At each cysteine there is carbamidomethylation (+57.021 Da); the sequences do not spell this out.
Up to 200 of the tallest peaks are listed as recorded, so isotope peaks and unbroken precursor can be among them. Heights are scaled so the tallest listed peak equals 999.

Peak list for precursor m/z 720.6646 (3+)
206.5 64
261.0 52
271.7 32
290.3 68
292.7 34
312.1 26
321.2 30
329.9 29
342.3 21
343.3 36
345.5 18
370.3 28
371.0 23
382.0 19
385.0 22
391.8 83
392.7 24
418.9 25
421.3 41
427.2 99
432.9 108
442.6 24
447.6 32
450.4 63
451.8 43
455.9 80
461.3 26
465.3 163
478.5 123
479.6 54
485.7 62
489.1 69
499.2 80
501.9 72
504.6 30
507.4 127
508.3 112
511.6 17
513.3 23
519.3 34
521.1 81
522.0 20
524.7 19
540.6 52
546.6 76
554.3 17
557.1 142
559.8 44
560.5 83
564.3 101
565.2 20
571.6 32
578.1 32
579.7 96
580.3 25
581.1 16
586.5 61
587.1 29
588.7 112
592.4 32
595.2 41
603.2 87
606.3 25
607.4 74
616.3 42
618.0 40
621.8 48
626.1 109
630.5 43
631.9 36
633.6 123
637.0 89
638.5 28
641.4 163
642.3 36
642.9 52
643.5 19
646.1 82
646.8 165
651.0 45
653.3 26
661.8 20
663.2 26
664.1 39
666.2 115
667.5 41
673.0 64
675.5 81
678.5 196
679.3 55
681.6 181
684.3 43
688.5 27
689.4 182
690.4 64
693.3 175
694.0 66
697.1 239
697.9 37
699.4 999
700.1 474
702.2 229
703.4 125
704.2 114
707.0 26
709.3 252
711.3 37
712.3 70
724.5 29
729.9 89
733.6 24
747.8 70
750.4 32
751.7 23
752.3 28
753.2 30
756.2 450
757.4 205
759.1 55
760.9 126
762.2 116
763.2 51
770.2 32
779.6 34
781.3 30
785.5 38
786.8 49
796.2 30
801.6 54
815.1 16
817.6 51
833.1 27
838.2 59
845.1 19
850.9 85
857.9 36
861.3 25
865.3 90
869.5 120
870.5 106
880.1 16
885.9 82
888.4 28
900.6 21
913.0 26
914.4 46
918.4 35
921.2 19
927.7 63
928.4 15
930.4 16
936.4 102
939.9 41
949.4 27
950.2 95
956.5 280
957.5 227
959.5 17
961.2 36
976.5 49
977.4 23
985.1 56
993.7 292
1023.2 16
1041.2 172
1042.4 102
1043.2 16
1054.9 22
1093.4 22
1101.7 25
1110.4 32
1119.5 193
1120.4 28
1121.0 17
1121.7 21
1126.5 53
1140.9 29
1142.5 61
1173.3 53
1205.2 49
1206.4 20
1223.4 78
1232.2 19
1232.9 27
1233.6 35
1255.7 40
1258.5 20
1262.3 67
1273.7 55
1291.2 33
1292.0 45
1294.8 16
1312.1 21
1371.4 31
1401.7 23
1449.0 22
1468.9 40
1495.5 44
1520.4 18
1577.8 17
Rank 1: M(ox)DKM(ox)GADFLYSLDTLHDR (confidence 99%)
Monoisotopic mass: 2158.9663 Da | Precursor mass error: +2.6 ppm | Matched intensity: 18% | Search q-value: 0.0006 | Protein: Elongation factor G (fusA, A0A2T5IP98) | Residues: 138-155 | Order not fixed by the main ion series: M1-D2, M4-G5, F8-L9, T14-L15
Peaks accounted for: 756.2 [y6], 993.7 [b17++], 956.5 [y8], 1119.5 [y9], 641.4 [y5], 633.6 [y16+++], 869.5 [y7], 666.2 [b6], 936.4 [b16++], 427.2 [y3], 603.2 [b10++], 560.5 [y9++], 885.9 [y15++], 646.1 [b11++], 521.1 [b9++ or b4-NH3], 499.2 [y12+++], 595.2 [b5], 642.3 [y5 isotope], 781.3 [b7], 1120.4 [y9 isotope]

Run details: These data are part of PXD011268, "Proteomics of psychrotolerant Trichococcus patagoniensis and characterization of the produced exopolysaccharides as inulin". Origin (species): Trichococcus patagoniensis. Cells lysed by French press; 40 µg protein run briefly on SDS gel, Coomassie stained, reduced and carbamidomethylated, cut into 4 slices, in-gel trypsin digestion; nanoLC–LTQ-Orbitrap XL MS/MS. Experimental condition: strain: DSM 18806T; material: cells; treatment: growth at 30 °C; extract: French press lysate, in-gel tryptic digest; fraction: gel slice a. Digested with trypsin. Fragmentation used: CID. Fragment masses are of low resolution, good to about 0.5 m/z.